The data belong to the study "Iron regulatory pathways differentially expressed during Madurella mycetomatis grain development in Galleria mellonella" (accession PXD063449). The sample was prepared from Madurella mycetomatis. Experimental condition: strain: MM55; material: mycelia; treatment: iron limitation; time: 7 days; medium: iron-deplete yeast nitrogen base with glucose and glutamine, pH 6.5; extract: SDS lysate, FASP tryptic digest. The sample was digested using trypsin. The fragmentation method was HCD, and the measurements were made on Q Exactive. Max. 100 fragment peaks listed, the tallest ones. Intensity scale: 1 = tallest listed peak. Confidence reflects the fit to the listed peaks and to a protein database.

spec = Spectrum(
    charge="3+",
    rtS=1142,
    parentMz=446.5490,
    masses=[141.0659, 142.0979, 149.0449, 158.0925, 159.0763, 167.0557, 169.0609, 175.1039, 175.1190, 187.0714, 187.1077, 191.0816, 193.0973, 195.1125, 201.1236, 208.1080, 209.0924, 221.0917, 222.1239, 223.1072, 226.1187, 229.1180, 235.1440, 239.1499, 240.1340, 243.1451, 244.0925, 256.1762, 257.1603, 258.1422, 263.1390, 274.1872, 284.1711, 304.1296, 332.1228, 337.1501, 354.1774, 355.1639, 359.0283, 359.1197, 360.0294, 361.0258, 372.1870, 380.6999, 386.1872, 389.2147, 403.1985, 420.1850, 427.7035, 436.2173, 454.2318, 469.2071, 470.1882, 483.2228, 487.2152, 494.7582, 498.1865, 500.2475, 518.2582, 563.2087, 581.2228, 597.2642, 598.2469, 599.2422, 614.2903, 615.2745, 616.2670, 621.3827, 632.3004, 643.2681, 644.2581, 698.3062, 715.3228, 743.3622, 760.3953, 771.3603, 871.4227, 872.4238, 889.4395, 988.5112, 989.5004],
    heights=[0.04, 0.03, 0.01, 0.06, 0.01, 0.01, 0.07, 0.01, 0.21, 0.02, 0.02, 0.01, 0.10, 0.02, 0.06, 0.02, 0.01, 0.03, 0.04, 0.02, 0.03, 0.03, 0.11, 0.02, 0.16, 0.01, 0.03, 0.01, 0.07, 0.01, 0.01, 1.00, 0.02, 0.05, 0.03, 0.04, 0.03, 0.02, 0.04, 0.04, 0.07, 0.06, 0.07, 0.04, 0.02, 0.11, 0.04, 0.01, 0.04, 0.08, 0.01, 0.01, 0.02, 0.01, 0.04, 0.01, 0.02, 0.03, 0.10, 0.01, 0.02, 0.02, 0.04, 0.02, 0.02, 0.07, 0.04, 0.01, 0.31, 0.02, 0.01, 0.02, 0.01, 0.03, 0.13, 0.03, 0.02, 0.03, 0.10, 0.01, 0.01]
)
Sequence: EGYVEKNEDVR [very high, 99%]
Modifications: none | Formula: C56H88N16O22 | Explained intensity: 71% | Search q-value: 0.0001 | Protein match: 60S ribosomal protein L8 (MMYC01_206760, A0A175VVQ7) | Taxon: Madurella mycetomatis | Order taken from the database: E1-G2
Interpreted peaks:
mz,ion
274.1872,y2
632.3004,y5
175.1190,y1
760.3953,y6
389.2147,y3
235.1440,int. YV-CO
193.0973,int. GY-CO
889.4395,y7
518.2582,y4
436.2173,y7-H2O++
615.2745,y5-NH3
372.1870,y3-NH3
257.1603,y2-NH3
169.0609,b2-H2O
201.1236,int. VE-CO
158.0925,y1-NH3
380.6999,y6++
359.1197,int. NED
487.2152,int. KNED
229.1180,int. VE
221.0917,int. GY
743.3622,y6-NH3
500.2475,y4-H2O
244.0925,int. NE
332.1228,b3-H2O
871.4227,y7-H2O
614.2903,y5-H2O
195.1125,y3++
187.0714,b2
988.5112,y8
494.7582,y8++
263.1390,int. YV
159.0763,a2
243.1451,int. KN
256.1762,y2-H2O